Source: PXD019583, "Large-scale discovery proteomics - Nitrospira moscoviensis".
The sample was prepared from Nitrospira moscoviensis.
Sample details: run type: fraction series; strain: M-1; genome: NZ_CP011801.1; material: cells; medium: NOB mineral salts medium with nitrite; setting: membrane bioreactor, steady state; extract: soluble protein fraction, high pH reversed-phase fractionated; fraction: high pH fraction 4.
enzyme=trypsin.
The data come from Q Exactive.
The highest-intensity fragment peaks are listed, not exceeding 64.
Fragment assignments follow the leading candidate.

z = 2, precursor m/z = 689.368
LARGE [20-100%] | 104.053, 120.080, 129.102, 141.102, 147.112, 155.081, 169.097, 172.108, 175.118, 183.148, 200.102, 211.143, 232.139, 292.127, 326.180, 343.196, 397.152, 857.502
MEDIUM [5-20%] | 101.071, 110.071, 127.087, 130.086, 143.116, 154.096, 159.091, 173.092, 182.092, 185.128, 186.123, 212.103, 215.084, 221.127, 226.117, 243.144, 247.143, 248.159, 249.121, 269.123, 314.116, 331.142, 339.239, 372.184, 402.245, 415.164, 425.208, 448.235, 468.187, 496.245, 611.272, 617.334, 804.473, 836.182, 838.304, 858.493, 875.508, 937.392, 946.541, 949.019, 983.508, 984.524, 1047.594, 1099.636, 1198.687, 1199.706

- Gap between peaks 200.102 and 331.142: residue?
  The two peaks differ by 131.040; this matches methionine (M), residue mass 131.040.

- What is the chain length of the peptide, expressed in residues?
  Length: 14 residues.

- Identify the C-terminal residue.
  Residue: lysine (K).

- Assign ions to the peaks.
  {"147.112": "y1", "248.159": "y2", "804.473": "y8", "875.508": "y9", "946.541": "y10", "1047.594": "y11", "200.102": "b2", "331.142": "b3", "129.102": "y1-H2O", "130.086": "y1-NH3", "857.502": "y9-H2O", "858.493": "y9-NH3", "182.092": "b2-H2O", "314.116": "b3-NH3", "415.164": "b4-NH3", "101.071": "a1", "172.108": "a2", "104.053": "imm(M)"}

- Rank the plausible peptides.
  QAMTAAGATTLITK - 0.99